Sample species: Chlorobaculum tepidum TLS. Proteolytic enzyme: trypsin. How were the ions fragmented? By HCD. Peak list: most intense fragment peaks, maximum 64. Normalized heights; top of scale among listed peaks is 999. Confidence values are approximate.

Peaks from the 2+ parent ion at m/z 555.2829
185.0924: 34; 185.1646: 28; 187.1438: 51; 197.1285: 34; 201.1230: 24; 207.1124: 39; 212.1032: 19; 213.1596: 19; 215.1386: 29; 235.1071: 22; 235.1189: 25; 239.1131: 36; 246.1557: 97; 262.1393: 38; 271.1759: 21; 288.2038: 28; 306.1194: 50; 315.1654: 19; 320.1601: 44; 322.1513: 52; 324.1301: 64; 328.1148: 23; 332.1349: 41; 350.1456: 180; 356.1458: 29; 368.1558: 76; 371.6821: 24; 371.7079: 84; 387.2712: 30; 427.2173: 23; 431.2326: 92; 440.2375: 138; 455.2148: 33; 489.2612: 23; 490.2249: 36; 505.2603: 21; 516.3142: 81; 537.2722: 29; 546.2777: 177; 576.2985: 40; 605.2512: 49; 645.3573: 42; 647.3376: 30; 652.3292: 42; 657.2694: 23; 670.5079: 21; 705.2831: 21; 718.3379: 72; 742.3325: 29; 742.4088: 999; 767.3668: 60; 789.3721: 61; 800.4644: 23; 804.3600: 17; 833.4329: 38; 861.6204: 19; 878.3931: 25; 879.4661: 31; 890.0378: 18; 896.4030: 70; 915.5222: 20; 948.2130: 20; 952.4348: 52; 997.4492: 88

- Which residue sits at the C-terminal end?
  Arginine, written R.

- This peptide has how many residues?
  The peptide is 9 residues long.

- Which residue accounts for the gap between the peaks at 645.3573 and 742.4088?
  The residue matching the gap of 97.0515 is proline (P), residue mass 97.0528.

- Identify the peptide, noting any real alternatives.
  ETHPEEVIR - very high

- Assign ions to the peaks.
  y2 288.2038, y3 387.2712, y4 516.3142, y5 645.3573, y6 742.4088, y6(2+) 371.7079, y7 879.4661, y7(2+) 440.2375, b3 368.1558, y2-NH3 271.1759, y7-H2O(2+) 431.2326, b3-H2O 350.1456, b6-H2O 705.2831, prec-H2O(2+) 546.2777, VI-CO internal 185.1646, VI internal 213.1596, HP internal 235.1189, TH internal 239.1131, PEE internal 356.1458, PEEV internal 455.2148